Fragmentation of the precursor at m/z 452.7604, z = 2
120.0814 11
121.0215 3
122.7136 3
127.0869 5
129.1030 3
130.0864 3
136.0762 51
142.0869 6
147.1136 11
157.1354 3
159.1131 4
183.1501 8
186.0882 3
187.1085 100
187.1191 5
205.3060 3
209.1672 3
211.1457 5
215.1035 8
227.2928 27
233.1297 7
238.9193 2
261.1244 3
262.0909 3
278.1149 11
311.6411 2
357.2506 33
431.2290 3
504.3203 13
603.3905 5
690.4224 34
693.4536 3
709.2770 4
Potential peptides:
1. DVSVFPIK [high]
Molecular formula: C43H69N9O12
Error: -0.4 ppm
Share of listed intensity explained: 62%
Backbone bonds with an ion: 5 of 7
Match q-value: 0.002
Peak annotations:
* 147.1136 = y1
* 357.2506 = y3
* 504.3203 = y4
* 603.3905 = y5
* 690.4224 = y6
* 215.1035 = b2
* 129.1030 = y1-H2O
* 130.0864 = y1-NH3
* 187.1085 = a2
* 183.1501 = internal PI-CO
* 211.1457 = internal PI
* 431.2290 = internal SVFP
* 120.0814 = Imm-F

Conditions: Derived from Arabidopsis thaliana. The sample: strain: Col-0; material: seedlings, 7-day-old; extract: streptavidin pull-down of biotinylated proteins, on-bead trypsin digest. Peptides were generated by digestion with trypsin. Peptides were fragmented with HCD and the spectra were recorded on Orbitrap Exploris 480.